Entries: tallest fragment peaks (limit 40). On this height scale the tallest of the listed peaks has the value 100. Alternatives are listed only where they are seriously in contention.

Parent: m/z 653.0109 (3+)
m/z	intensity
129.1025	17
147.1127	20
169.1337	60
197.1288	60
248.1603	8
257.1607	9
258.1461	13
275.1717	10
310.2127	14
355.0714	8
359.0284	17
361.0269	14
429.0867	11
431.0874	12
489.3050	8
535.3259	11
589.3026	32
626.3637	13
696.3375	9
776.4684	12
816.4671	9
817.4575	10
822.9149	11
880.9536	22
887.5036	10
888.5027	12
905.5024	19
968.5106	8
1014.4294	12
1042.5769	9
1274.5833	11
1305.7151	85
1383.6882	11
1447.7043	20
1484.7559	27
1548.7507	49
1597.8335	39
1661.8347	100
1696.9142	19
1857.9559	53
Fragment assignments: y15 (1661.8347), a2 (169.1337), b2 (197.1288), y17 (1857.9559), y14 (1548.7507), y15-64 (1597.8335), y14-64 (1484.7559), y16^2 (880.9536), y1 (147.1127), y13 (1447.7043), y8 (905.5024), y16-64 (1696.9142), y1-18 (129.1025), internal PVL (310.2127), y2-17 (258.1461), y7 (776.4684), y4 (535.3259), y15-17^2 (822.9149), y2 (275.1717), y8-18 (887.5036), y2-18 (257.1607), y9 (1042.5769)
Candidates:
  VPVLTGM[Oxidation]NSHEGALFLQK - secure, 99%
Modified residues: oxidation on M7; Elemental formula: C87H141N23O26S; Calculated monoisotopic mass: 1956.0139 Da; Precursor error: -1.5 ppm; Source protein: Esterase FE4-like (LOC113498983, A0A7E5W3A0); Position in protein: 311-328; Taxon: Trichoplusia ni

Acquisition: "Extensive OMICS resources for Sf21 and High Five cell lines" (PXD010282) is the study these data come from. The study covers Spodoptera frugiperda and Trichoplusia ni. Sample details: strain: High Five; material: cells; extract: tryptic peptides, high pH reversed-phase prefractionated; method: MaxQuant Andromeda peak list, HCD FTMS. The sample was digested using trypsin. Processing: isotope clusters collapsed and converted to charge 1; other peaks left as measured.